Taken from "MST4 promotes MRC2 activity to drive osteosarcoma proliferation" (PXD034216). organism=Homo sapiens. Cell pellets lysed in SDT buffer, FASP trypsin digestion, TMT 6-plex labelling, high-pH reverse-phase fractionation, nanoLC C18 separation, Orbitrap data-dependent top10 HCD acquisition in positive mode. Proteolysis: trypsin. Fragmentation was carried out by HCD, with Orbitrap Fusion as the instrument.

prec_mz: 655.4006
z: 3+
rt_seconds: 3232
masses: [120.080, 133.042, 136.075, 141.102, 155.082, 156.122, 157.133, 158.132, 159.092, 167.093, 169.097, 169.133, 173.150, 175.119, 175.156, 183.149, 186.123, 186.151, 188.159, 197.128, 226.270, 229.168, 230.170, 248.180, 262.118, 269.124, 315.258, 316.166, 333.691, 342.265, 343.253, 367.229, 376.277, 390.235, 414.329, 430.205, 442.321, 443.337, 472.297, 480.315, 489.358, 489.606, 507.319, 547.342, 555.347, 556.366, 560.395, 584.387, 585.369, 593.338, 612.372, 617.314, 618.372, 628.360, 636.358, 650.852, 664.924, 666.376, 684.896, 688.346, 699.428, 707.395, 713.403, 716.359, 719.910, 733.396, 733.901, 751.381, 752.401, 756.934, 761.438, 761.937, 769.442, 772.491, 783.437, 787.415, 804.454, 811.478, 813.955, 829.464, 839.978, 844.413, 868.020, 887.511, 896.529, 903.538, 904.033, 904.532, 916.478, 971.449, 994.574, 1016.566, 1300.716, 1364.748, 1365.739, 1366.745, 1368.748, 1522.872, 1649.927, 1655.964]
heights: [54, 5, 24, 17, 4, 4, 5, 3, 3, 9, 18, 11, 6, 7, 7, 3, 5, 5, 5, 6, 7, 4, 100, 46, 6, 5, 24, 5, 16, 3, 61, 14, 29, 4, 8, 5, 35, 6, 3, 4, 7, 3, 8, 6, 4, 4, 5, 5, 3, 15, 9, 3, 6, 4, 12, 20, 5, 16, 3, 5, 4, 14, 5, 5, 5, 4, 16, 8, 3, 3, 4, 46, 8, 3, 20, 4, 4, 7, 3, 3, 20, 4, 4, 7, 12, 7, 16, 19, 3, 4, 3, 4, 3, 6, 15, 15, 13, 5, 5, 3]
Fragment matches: 120.08 -> imm(F), 230.17 -> whole tag, 315.26 -> a1, 343.25 -> b1, 376.28 -> y1, 414.33 -> a2, 442.32 -> b2, 507.32 -> y2, 628.36 -> y6++, 636.36 -> y3, 664.92 -> b8++, 684.90 -> y7++, 713.40 -> y8++, 751.38 -> y4, 761.94 -> y9++, 772.49 -> internal PGLFK(tmt), 811.48 -> y10++, 1522.87 -> y9
Hits:
  (tmt)-LVPGLFK(tmt)DEMK(tmt) 99%
Calculated monoisotopic mass: 1963.1785 Da; Error: +0.8 ppm; Explained intensity: 39%; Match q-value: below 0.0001; Source protein: Polycomb group RING finger protein 2 (PCGF2, P35227); Residues: 82-92; Organism: Homo sapiens; Order not shown by the fragments: F6-K7